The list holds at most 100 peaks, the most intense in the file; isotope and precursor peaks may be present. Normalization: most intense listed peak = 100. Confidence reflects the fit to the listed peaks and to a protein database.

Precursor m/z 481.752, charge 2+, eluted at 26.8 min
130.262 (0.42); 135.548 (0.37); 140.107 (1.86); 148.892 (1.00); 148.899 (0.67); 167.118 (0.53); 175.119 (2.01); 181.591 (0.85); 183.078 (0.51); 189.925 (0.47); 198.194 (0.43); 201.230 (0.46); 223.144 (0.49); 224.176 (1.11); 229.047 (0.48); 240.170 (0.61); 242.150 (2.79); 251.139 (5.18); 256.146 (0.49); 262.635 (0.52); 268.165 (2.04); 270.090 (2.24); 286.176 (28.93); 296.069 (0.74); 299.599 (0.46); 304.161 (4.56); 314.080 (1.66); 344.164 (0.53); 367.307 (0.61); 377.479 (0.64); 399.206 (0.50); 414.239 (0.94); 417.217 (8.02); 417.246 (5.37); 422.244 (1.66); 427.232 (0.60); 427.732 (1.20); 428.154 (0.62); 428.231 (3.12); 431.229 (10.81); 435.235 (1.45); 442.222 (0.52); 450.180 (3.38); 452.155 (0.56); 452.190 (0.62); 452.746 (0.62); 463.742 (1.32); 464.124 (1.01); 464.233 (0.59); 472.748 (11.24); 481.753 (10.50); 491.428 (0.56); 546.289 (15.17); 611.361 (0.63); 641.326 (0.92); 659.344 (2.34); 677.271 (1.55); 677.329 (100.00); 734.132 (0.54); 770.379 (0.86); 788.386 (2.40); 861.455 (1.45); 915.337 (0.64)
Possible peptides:
1. TK[+56.0262]MEIER, 0.90
Formula: C40H71N11O14S | Bond coverage: 6 of 6 | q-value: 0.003
What each peak is: 175.119 -> y1; 304.161 -> y2; 417.246 -> y3; 546.289 -> y4; 677.329 -> y5; 861.455 -> y6; 431.229 -> y6(2+); 286.176 -> b2; 417.217 -> b3; 659.344 -> b5; 788.386 -> b6; 268.165 -> b2-18; 399.206 -> b3-18; 641.326 -> b5-18; 770.379 -> b6-18; 472.748 -> prec-18(2+); 481.753 -> prec(2+)

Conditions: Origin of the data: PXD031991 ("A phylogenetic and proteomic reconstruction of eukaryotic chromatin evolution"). Nuclei isolation, acid (HCl or H2SO4) histone extraction, TCA precipitation; propionic anhydride derivatization, trypsin digestion, phenyl isocyanate derivatization; EASY-nLC 1000, 50 cm C18, 90 min gradient, Orbitrap Fusion Lumos, positive DDA with CID and HCD. Conditions of this sample: organism: Acanthamoeba castellanii; extract: acid-extracted histones. Enzyme: trypsin. Tandem mass spectra were obtained on Orbitrap Fusion Lumos by means of CID fragmentation.